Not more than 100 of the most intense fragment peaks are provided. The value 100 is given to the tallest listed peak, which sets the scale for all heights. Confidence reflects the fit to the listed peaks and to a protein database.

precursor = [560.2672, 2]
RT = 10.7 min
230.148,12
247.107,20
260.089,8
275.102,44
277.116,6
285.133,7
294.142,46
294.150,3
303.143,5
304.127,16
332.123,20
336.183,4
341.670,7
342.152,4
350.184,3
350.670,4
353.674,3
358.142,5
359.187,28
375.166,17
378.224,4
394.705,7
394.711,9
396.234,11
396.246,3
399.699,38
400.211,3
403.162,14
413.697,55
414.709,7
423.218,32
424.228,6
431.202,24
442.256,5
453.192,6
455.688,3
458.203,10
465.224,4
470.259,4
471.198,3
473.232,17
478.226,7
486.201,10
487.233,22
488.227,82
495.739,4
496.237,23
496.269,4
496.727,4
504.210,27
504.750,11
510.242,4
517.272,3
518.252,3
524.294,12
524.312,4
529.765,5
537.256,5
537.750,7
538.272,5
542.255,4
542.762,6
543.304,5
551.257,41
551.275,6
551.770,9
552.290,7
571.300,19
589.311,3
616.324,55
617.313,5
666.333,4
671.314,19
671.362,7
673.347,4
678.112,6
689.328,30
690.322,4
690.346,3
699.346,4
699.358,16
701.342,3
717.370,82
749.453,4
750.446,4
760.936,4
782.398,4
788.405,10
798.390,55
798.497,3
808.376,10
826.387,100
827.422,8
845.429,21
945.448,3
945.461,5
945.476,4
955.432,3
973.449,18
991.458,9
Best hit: [Gln->pyro-Glu]-QYGATKGHFQ 0.99
Modified residues: cyclisation to pyroglutamate on the N-terminus
Chemical formula: C51H70N14O15
Measured neutral mass: 1118.520 Da
Order taken from the database: none
Annotated peaks: [(294.142, "y2+"), (431.202, "y3+"), (488.227, "y4+"), (616.324, "y5+"), (717.370, "y6+"), (359.187, "y6++"), (788.405, "y7+"), (394.705, "y7++"), (845.429, "y8+"), (423.218, "y8++"), (504.750, "y9++"), (275.102, "b2+"), (332.123, "b3+"), (403.162, "b4+"), (504.210, "b5+"), (689.328, "b7+"), (826.387, "b8+"), (413.697, "b8++"), (973.449, "b9+"), (487.233, "b9++"), (277.116, "y2-NH3+"), (471.198, "y4-NH3+"), (699.358, "y6-H2O+"), (350.184, "y6-H2O++"), (350.670, "y6-NH3++"), (827.422, "y8-H2O+"), (414.709, "y8-NH3++"), (991.458, "y9-NH3+"), (495.739, "y9-H2O++"), (496.237, "y9-NH3++"), (486.201, "b5-H2O+"), (671.314, "b7-H2O+"), (808.376, "b8-H2O+"), (955.432, "b9-H2O+"), (478.226, "b9-H2O++"), (247.107, "a2+"), (304.127, "a3+"), (375.166, "a4+"), (798.390, "a8+"), (945.461, "a9+"), (551.257, "precursor-H2O++"), (230.148, "TK internal"), (285.133, "HF internal"), (424.228, "TKGH internal")]

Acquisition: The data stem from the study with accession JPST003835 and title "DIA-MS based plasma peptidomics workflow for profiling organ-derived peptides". The sample was sourced from Mus musculus. There was no protease digestion in this experiment. Instrument for these spectra: timsTOF HT.